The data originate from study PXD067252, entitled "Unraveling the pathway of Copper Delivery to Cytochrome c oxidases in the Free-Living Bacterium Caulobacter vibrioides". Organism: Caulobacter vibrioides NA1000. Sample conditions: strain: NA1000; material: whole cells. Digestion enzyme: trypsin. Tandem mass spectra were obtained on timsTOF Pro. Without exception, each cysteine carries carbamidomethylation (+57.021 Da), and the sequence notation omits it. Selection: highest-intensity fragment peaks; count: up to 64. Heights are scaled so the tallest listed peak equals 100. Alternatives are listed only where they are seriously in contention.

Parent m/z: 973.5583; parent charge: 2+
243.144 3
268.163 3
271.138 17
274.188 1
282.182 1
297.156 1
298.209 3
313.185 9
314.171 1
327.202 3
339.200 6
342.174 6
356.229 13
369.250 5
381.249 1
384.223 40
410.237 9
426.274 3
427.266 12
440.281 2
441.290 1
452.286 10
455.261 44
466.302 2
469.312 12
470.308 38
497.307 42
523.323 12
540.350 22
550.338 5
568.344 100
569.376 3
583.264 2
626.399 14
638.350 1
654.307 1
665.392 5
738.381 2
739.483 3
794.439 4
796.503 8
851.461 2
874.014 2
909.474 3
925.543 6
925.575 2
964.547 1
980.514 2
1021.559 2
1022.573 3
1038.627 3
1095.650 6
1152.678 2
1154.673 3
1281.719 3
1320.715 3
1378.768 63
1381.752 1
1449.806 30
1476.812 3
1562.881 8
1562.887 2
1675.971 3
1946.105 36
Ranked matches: {"GAAAILAPEGGLEGLGVPVVR": 0.99}
Precursor mass error: +1.2 ppm
Explained intensity: 77%
Backbone bonds with an ion: 16 of 20
Source protein: UDP-N-acetylmuramoyl-L-alanyl-D-glutamate--2,6-diaminopimelate ligase (murE, Q9A595)
Species: Caulobacter vibrioides
Observed mass: 1945.102 Da
Fragment assignments: 243.14 -> a4, 271.14 -> b4, 274.19 -> y2, 282.18 -> int. LAP, 327.20 -> int. AAAI, 356.23 -> y3-NH3, 369.25 -> int. AAIL, 384.22 -> b5, 469.31 -> a6, 470.31 -> y4, 497.31 -> b6, 540.35 -> a7, 550.34 -> b7-H2O, 568.34 -> b7, 569.38 -> y5, 626.40 -> y6, 665.39 -> b8, 739.48 -> y7, 794.44 -> b9, 796.50 -> y8, 851.46 -> b10, 874.01 -> y18^2+, 925.54 -> y9, 964.55 -> prec-H2O^2+, 1021.56 -> b12, 1038.63 -> y10, 1095.65 -> y11, 1152.68 -> y12, 1281.72 -> y13, 1320.72 -> b15, 1378.77 -> y14, 1449.81 -> y15, 1476.81 -> b17, 1562.89 -> y16, 1675.97 -> y17, 1946.11 -> prec